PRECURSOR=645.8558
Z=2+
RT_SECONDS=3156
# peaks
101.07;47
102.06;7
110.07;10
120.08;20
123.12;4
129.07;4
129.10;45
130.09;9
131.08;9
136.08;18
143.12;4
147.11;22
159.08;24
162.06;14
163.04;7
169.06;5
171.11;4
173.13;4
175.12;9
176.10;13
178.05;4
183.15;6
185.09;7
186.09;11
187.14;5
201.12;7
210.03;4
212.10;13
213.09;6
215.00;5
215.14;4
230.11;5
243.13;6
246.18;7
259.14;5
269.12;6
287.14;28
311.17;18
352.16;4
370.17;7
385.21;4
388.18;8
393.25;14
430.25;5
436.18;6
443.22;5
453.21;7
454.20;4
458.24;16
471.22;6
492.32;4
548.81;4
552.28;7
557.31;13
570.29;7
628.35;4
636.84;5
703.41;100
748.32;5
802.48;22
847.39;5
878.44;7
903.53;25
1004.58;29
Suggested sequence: TGQTTVPNVFVK (firm)
Mods: none
Chemical formula: C58H95N15O18
Calculated mass: 1289.6980 Da
Explained intensity: 71%
Bonds covered: 9 of 11
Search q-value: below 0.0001
Protein: Glutaredoxin (GRX, D8LSE4)
Protein positions: 119-130
Observed mass: 1289.697 Da
Peak identities: 147.11 is y1; 246.18 is y2; 393.25 is y3; 492.32 is y4; 703.41 is y6; 802.48 is y7; 903.53 is y8; 1004.58 is y9; 159.08 is b2; 287.14 is b3; 388.18 is b4; 129.10 is y1-H2O; 130.09 is y1-NH3; 269.12 is b3-H2O; 370.17 is b4-H2O; 471.22 is b5-H2O; 570.29 is b6-H2O; 131.08 is a2; 259.14 is a3; 173.13 is internal TV-CO; 186.09 is internal GQ; 201.12 is internal TV; 212.10 is internal PN; 230.11 is internal QT; 311.17 is internal VPN; 458.24 is internal PNVF; 557.31 is internal PNVFV; 101.07 is imm. Q; 120.08 is imm. F

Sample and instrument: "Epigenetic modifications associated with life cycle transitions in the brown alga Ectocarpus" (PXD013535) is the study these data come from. The sample under study is from Ectocarpus siliculosus. Proteins were subjected to digestion with trypsin. Setup: Q Exactive HF-X, HCD.